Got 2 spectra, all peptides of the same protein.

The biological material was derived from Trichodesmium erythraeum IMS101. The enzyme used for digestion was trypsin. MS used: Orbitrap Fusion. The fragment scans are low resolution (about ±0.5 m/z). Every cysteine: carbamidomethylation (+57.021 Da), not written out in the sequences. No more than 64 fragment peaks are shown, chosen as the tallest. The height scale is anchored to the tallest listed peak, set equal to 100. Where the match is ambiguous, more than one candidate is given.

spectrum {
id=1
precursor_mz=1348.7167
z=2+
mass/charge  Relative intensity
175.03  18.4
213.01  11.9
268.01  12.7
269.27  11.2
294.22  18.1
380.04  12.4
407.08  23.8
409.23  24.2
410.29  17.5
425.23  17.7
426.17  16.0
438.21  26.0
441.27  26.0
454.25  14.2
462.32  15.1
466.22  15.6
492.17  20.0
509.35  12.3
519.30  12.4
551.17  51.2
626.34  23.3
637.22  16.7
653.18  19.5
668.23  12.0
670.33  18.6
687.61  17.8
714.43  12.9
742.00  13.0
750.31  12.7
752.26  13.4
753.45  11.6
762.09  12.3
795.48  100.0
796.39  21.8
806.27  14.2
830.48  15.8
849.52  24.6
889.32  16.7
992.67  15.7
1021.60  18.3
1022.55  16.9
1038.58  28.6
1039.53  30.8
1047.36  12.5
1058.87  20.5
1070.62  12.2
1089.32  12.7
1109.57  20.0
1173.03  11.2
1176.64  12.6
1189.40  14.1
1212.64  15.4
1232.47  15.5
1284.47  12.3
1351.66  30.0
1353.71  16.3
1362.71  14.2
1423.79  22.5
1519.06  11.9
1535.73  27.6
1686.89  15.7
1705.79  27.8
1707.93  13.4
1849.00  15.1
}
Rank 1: [-17.0265]-QTVEPDPVAAAVLAELAGADGITVHLR
Posterior probability: 99%
Peak assignments: 795.48 y7 | 1351.66 y13 | 1038.58 y10 | 1705.79 y17 | 1535.73 y15 | 441.27 b4 | 849.52 b8 | 407.08 y3-H2O | 796.39 y7+i | 1109.57 y11 | 653.18 b6 | 175.03 y1 | 1021.60 y10-NH3 | 294.22 b3-H2O | 425.23 y3 | 889.32 y18²⁺ | 750.31 b7 | 213.01 b2

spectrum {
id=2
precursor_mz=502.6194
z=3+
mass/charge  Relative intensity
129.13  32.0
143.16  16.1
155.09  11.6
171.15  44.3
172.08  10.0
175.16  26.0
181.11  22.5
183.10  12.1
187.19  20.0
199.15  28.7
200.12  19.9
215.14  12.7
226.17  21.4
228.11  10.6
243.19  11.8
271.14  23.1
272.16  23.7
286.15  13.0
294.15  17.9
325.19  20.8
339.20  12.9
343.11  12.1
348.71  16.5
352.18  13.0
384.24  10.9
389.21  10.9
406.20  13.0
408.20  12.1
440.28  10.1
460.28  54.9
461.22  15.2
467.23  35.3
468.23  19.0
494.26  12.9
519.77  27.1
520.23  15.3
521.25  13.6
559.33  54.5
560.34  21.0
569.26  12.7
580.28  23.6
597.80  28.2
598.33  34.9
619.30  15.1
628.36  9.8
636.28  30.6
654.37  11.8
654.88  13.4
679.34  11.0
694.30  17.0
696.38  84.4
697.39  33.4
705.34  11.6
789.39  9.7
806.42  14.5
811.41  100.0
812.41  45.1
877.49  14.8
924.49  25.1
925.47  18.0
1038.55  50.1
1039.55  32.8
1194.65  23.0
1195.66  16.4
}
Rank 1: PTLGVNIDHVATIR
Posterior probability: 99%
Peak assignments: 811.41 y7 | 696.38 y6 | 460.28 y4 | 559.33 y5 | 1038.55 y9 | 812.41 y7+i | 171.15 a2 | 598.33 y11²⁺ | 697.39 y6+i | 1039.55 y9+i | 199.15 b2 | 519.77 y9²⁺ | 175.16 y1 | 924.49 y8 | 271.14 y2-NH3 or y7³⁺ | 1194.65 y11 | 181.11 b2-H2O | 560.34 y5+i | 925.47 y8+i | 294.15 b3-H2O | 1195.66 y11+i | 461.22 y4+i | 406.20 y7²⁺ or b8²⁺ | 339.20 b7-H2O²⁺ | 569.26 y10²⁺ | 654.37 y12²⁺ | 705.34 y13²⁺ | 679.34 y6-NH3 | 389.21 y3 | 440.28 a5

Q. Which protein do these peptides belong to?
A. Pyridoxine 5'-phosphate synthase (pdxJ, Q10X41).

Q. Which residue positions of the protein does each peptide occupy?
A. PTLGVNIDHVATIR (2-15), QTVEPDPVAAAVLAELAGADGITVHLR (19-45).

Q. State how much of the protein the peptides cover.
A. They cover 17% of the protein, 41 of its 240 residues.